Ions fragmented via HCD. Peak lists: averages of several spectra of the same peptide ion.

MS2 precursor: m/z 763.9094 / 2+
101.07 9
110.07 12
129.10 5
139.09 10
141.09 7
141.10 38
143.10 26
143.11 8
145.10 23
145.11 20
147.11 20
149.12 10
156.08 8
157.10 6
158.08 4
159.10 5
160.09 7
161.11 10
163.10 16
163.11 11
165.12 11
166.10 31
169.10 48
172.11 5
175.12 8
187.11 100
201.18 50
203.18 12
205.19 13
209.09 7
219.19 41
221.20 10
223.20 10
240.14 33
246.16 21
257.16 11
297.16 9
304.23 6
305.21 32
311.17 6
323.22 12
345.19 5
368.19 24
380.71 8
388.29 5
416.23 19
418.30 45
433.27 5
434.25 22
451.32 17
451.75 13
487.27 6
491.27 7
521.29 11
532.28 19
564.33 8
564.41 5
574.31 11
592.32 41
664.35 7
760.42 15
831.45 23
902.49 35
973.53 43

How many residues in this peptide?
The peptide is 14 residues long.

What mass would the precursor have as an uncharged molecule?
It is 1525.804 Da, since (m/z − 1.00728) × 2 gives that value.

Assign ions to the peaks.
187.11 is y2 | 434.25 is b1 | 521.29 is b2 | 592.32 is b3 | 760.42 is b5 | 831.45 is b6 | 902.49 is b7 | 973.53 is b8 | 169.10 is y2-H2O | 297.16 is y3-H2O | 368.19 is y4-H2O | 574.31 is b3-H2O | 564.33 is a3 | 240.14 is internal APA | 311.17 is internal APAA | 101.07 is Imm-Q | 305.21 is intact tag

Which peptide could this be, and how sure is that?
(+304.21)-ESAPAAAAPAAQPA, 99%

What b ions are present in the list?
b1, b2, b3, b5, b6, b7 and b8.

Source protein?
Dihydrolipoyllysine-residue succinyltransferase component of 2-oxoglutarate dehydrogenase complex (sucB, P0AFG6), residues 157 to 170.

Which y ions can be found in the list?
y2.

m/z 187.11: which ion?
m/z 187.11 is assigned as y2, that is, the last 2 residues (PA), charge 1+.